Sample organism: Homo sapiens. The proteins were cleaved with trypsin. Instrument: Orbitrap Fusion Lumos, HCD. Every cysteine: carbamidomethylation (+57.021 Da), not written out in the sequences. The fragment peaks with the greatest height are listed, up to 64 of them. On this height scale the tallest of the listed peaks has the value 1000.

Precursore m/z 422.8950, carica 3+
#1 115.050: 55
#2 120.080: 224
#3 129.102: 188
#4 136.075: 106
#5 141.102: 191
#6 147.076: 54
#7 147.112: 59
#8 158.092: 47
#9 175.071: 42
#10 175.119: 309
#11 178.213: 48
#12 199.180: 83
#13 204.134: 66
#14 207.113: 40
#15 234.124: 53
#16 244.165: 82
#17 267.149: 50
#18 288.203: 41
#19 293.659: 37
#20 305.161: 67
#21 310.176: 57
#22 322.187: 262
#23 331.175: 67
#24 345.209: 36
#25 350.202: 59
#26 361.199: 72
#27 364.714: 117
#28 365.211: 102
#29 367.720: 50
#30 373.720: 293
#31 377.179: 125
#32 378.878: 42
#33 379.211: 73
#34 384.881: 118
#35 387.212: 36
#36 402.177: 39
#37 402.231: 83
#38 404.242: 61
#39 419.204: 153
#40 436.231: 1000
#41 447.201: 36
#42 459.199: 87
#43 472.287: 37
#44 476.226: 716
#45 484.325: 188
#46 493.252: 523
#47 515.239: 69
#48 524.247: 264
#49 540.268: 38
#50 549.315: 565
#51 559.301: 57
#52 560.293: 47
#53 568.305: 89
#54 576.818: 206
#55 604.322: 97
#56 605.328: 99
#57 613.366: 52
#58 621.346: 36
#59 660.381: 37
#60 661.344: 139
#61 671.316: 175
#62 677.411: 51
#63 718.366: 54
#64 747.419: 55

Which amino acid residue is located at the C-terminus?
Arginine (R)

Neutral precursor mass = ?
1265.663 Da, i.e. (m/z − 1.00728) × 3.

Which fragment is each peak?
120.08	Imm-F
158.09	y1-NH3
175.12	y1
305.16	y2-NH3
322.19	y2
361.20	b3
419.20	y3-NH3
436.23	y3
459.20	b4-NH3
476.23	b4
549.32	y4
718.37	b5

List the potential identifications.
RFGDK(gg)LNFR
Match confidence: very high
Not ruled out: none close